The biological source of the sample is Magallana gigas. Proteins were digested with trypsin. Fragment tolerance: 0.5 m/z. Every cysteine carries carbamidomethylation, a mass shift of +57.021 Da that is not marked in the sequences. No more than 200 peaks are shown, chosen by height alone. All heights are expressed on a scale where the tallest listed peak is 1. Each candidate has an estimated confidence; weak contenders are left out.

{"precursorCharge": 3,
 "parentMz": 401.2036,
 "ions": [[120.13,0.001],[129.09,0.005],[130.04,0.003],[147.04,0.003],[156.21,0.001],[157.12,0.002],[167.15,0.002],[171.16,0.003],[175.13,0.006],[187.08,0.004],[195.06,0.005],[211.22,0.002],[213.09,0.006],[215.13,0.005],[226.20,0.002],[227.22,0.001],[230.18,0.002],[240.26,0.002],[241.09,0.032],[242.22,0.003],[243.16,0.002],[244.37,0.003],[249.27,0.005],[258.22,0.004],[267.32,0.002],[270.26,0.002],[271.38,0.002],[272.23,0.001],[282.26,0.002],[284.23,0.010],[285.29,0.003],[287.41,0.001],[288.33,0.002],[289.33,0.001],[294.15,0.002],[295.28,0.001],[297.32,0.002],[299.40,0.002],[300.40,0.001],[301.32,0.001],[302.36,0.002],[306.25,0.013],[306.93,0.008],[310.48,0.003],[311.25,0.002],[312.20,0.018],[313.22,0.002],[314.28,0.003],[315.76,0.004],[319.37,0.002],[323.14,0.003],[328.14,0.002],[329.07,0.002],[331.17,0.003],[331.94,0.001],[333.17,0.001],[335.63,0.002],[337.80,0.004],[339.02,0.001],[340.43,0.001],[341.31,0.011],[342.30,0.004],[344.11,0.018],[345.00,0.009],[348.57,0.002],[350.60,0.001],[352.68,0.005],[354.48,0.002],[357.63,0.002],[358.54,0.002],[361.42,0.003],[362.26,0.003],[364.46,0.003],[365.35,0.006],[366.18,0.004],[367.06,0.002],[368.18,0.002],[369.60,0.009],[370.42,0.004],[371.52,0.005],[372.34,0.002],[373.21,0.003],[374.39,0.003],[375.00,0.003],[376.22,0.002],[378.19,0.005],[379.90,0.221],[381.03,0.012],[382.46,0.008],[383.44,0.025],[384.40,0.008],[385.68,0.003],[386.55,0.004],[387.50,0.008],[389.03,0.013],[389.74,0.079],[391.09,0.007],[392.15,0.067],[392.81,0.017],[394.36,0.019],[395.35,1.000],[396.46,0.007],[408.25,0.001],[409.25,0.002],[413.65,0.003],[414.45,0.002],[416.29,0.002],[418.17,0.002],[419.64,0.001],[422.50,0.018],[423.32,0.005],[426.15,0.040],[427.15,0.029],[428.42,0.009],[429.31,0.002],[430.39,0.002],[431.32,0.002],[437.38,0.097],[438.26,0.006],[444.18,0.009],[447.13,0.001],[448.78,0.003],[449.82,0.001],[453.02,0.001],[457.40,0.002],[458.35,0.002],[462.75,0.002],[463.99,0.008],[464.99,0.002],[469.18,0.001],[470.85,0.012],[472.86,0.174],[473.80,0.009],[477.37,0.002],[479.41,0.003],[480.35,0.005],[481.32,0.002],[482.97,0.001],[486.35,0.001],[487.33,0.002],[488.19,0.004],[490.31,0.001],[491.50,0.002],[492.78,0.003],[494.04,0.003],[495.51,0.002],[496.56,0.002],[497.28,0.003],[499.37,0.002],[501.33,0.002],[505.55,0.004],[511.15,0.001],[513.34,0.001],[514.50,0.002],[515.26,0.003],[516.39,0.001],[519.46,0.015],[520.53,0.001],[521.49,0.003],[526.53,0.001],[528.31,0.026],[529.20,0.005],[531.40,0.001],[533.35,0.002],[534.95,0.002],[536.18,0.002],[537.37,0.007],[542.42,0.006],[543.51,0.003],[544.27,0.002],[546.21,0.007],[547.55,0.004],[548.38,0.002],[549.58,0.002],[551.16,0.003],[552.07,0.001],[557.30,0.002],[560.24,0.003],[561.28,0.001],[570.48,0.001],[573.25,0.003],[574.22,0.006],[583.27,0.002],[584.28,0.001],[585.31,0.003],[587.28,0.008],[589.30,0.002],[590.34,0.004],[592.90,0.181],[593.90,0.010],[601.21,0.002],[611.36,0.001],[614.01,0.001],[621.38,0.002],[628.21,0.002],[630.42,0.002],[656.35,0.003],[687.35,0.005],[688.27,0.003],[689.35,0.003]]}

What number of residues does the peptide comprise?
A total of 10 residues.

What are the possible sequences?
QEADFNRPPK (0.99)

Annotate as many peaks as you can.
241.09 = b2-NH3; 379.90 = y6++; 395.35 = precursor-H2O+++; 426.15 = b4-H2O; 437.38 = y7++; 472.86 = y8++

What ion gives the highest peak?
At m/z 395.35: precursor-H2O+++, corresponding to the whole peptide after loss of water.

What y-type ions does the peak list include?
y6, y7 and y8.

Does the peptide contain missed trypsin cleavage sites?
It has none.

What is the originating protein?
Uncharacterized protein (CGI_10028468, K1S2Y0), residues 477 to 486; it is shared, with other genes numbering 1.